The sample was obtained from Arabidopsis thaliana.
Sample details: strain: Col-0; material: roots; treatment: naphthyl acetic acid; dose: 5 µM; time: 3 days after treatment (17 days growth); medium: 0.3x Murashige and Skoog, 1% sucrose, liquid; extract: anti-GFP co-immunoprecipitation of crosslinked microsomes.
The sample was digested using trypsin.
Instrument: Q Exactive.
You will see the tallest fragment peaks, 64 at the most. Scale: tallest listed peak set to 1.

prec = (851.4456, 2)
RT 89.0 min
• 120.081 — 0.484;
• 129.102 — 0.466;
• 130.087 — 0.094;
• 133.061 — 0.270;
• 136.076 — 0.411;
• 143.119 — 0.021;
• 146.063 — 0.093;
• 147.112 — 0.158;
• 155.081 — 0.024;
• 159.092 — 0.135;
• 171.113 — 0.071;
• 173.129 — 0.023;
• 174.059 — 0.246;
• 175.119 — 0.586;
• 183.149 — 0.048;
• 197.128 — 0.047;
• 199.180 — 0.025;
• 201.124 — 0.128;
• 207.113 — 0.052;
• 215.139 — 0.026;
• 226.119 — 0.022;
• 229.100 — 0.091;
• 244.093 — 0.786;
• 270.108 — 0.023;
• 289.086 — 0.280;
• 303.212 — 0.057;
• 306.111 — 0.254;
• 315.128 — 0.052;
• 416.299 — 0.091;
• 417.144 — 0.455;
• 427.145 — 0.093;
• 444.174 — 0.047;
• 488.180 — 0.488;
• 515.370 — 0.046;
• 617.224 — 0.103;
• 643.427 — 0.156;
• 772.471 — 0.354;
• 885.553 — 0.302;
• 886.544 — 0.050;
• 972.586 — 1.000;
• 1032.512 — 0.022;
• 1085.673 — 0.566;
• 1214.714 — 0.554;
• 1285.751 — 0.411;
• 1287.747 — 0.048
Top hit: (ac)-MDQAELSIEQVLKR
Confidence: near certain
Alternatives: none close
Modifications: acetylation on the N-terminus | Molecular formula: C72H124N20O25S | Error: -0.0 ppm | Bond coverage: 13 of 13 | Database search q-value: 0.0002 | Residues the ladder does not order: none
Fragment matches: y1 = 175.12, y2 = 303.21, y3 = 416.30, y4 = 515.37, y5 = 643.43, y6 = 772.47, y7 = 885.55, y8 = 972.59, y9 = 1085.67, y10 = 1214.71, y11 = 1285.75, b1 = 174.06, b2 = 289.09, b3 = 417.14, b4 = 488.18, b5 = 617.22, a1 = 146.06, internal LS-CO = 173.13, internal LS = 201.12, internal DQ = 244.09, internal DQA = 315.13, internal DQAE = 444.17